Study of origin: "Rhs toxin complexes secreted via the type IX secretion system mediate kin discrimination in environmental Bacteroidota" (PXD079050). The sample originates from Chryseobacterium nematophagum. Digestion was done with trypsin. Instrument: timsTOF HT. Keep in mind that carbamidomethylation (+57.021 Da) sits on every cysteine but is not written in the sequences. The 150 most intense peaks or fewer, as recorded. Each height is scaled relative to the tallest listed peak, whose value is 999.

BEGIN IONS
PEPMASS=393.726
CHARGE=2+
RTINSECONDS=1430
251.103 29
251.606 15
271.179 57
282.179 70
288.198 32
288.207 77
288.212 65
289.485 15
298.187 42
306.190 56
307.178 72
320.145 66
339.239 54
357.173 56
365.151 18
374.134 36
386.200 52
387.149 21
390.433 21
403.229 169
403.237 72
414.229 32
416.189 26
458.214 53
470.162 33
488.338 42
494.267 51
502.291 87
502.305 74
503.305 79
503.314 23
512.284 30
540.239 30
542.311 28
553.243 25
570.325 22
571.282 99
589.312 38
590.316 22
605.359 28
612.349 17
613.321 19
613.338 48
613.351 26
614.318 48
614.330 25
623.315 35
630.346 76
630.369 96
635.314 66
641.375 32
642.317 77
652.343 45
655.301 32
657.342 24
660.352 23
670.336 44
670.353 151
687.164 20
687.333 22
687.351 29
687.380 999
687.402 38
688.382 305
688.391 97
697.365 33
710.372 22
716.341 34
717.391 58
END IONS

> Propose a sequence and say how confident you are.
VGQVDLR (confidence 0.99)

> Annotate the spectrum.
y2 288.207, y3 403.229, y4 502.305, y5 630.346, y6 687.380, y2-NH3 271.179, y3-NH3 386.200, y5-H2O 612.349, y5-NH3 613.338, y6-NH3 670.353, y6 iso1 688.382